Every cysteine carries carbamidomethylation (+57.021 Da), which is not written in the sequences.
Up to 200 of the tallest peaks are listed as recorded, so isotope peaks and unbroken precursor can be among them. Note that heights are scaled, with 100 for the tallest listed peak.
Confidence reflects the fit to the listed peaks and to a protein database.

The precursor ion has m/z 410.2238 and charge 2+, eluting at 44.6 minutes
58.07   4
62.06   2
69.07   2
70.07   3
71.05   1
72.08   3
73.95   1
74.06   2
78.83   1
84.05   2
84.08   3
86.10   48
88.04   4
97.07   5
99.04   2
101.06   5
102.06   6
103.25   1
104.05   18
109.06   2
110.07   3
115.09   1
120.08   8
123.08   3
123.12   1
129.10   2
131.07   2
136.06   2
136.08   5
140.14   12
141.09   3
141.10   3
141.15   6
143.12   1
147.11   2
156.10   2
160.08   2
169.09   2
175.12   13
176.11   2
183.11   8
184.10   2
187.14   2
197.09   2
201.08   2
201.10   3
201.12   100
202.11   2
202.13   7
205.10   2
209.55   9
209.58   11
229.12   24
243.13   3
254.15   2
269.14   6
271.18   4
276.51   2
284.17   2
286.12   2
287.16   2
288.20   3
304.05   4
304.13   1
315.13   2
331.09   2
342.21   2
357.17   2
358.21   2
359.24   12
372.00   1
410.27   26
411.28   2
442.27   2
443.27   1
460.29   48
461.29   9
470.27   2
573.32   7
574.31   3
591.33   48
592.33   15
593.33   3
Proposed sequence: DLMTAIR, probability 99%
Modified residues: none
Precursor error: +1.2 ppm
Share of listed intensity explained: 64%
Backbone bonds with an ion: 5 of 6
Protein match: 40S ribosomal protein S12 (RPS12, A0A125YN63)
Residues: 23-29
Observed mass: 818.433 Da
Fragment annotation:
Imm-T 74.06
Imm-L/I 86.10
a1 88.04
Imm-M 104.05
y1 175.12
a2 201.12
a2 isotope 202.13
b2 229.12
y2-NH3 271.18
MTA-H2O internal 286.12
y5-H2O²⁺ 287.16
y2 288.20
MTA internal 304.13
y3-NH3 342.21
y3 359.24
y4-H2O 442.27
y4-NH3 443.27
y4 460.29
y4 isotope 461.29
y5-H2O 573.32
y5 591.33
y5 isotope 592.33

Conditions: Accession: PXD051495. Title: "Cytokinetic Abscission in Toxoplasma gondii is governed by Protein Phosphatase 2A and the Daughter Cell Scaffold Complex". Sample origin: Toxoplasma gondii. Digestion: trypsin. The mass spectrometer used for acquisition was Q Exactive HF.